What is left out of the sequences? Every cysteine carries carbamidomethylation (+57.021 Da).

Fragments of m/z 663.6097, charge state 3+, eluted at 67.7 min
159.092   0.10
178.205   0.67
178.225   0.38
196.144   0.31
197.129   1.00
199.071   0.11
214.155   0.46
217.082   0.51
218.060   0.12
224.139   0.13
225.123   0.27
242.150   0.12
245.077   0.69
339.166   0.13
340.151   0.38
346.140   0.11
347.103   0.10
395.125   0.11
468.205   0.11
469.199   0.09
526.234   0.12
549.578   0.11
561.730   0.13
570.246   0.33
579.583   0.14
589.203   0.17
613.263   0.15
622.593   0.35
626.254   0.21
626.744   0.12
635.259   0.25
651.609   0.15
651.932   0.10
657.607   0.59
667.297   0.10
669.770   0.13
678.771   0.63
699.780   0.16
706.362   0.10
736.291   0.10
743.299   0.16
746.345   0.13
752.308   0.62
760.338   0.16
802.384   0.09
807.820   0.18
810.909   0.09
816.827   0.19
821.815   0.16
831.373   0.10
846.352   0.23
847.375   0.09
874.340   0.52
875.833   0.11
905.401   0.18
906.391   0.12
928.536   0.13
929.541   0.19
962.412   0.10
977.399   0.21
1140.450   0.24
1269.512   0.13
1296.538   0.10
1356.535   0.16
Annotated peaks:
* 395.125 = y3 +CES
* 589.203 = y5 +HG
* 846.352 = y7 +RT
* 977.399 = y8 +M
* 1140.450 = y9 +Y
* 1269.512 = y10 +E
* 635.259 = y10^2
* 1356.535 = y11 +S
* 678.771 = y11^2
* 752.308 = y12^2 +F
* 816.827 = y13^2 +E
* 874.340 = y14^2 +D
* 242.150 = b2 +QL
* 217.082 = y2-H2O
* 561.730 = y9-H2O^2
* 626.254 = y10-H2O^2
* 626.744 = y10-NH3^2
* 669.770 = y11-H2O^2
* 743.299 = y12-H2O^2
* 807.820 = y13-H2O^2
* 224.139 = b2-H2O
* 225.123 = b2-NH3
* 339.166 = b3-H2O
* 340.151 = b3-NH3
* 468.205 = b4-H2O
* 469.199 = b4-NH3
* 760.338 = b12-H2O^2
* 214.155 = a2
* 657.607 = precursor-H2O^3
* 218.060 = internal GC
* 245.077 = internal DE
* 347.103 = internal GCE
Match: QLDEFSEYMRTHGCES
How sure: very high
Mods: only the fixed ones
Monoisotopic mass: 1987.8040 Da
Mass error: +1.6 ppm
Intensity explained: 57%
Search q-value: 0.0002
Measured neutral mass: 1987.807 Da

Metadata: The sample is from Macaca mulatta. Cleaved with trypsin. These are HCD spectra acquired on Orbitrap Fusion Lumos.